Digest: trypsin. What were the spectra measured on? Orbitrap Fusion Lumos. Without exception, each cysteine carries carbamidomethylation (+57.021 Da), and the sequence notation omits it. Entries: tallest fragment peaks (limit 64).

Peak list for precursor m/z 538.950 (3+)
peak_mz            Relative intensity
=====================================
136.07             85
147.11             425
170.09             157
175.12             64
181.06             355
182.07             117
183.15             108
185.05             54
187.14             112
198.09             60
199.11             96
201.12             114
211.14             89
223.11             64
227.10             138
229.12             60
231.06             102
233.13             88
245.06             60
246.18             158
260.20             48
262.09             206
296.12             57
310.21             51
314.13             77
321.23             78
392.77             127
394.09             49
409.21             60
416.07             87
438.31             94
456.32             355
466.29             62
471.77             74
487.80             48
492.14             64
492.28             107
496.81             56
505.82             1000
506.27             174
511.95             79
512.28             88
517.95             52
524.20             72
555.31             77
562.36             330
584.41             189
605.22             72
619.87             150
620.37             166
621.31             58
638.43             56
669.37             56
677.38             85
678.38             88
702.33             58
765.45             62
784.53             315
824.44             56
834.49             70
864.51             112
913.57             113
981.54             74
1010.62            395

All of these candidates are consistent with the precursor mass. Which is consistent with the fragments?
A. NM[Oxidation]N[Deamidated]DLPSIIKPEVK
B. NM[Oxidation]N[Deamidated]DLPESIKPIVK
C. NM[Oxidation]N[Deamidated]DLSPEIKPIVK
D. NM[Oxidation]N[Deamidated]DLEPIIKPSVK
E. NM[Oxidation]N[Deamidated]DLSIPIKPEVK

Final answer: B, NM[Oxidation]N[Deamidated]DLPESIKPIVK. The b and y ions that match come to 11 for A, 15 for B, 12 for C, 12 for D and 10 for E.

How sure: secure, 98%
Explained peaks:
505.82	y_9²⁺
147.11	y_1
1010.62	y_9
456.32	y_4
562.36	y_10²⁺
784.53	y_7
262.09	b_2
584.41	y_5
620.37	y_11²⁺ isotope
246.18	y_2
619.87	y_11²⁺
227.10	internal PE
392.77	y_7²⁺
201.12	internal SI
913.57	y_8
183.15	internal LP-CO
231.06	internal N[Deamidated]D
199.11	internal PE-CO
438.31	y_4-H2O
211.14	internal LP
677.38	y_12²⁺
314.13	internal PES
555.31	internal PESIK
605.22	b_5
492.14	b_4
245.06	b_2-NH3
229.12	internal DL
198.09	b_2-CH4SO
296.12	internal PES-H2O
496.81	y_9-H2O²⁺
310.21	internal PIV